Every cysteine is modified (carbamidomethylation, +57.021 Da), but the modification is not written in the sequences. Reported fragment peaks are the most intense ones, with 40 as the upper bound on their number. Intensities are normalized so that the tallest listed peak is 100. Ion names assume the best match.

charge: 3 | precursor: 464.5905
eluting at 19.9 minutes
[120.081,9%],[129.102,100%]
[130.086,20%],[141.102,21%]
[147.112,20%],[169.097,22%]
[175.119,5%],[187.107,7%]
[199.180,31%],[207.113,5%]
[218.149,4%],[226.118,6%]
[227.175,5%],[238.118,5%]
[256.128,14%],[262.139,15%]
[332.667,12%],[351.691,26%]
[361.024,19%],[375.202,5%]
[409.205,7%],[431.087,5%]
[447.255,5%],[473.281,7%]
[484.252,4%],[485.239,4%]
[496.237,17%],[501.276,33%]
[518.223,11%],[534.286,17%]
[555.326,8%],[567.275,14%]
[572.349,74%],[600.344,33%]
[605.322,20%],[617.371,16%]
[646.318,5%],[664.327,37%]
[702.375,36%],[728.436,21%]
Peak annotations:
y1-H2O 129.102
y1-NH3 130.086
y1 147.112
internal PAS-H2O 238.118
internal PAS 256.128
y2 262.139
y6(2+) 332.667
y3 409.205
a5 473.281
b5-NH3 484.252
y4 496.237
b5 501.276
internal PASFD 518.223
y5 567.275
a6 572.349
b6 600.344
y6-H2O 646.318
y6 664.327
b7 728.436
Candidate peptides:
  RVTSGVKPASFDK, very high
Formula: C61H102N18O19; Precursor error: -5.2 ppm; Bonds covered: 8 of 12; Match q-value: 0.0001; Protein: Serine/threonine-protein kinase WNK1 (Wnk1, P83741); Residues: 434-446; Protein's organism: Mus musculus; Neutral mass: 1390.750 Da

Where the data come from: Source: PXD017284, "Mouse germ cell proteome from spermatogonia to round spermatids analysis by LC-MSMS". The analysed material came from Mus musculus. Proteomic profiling of mouse male germ cells isolated at nine sub-stages of spermatogenesis, from spermatogonia through meiosis to round spermatids. Each sample's peptides were split into five high-pH fractions and each fraction was analysed three times. The sample: material: male germ cells; fraction: fraction 5. The digesting enzyme was trypsin. Instrument: Q Exactive HF (fragmentation by HCD).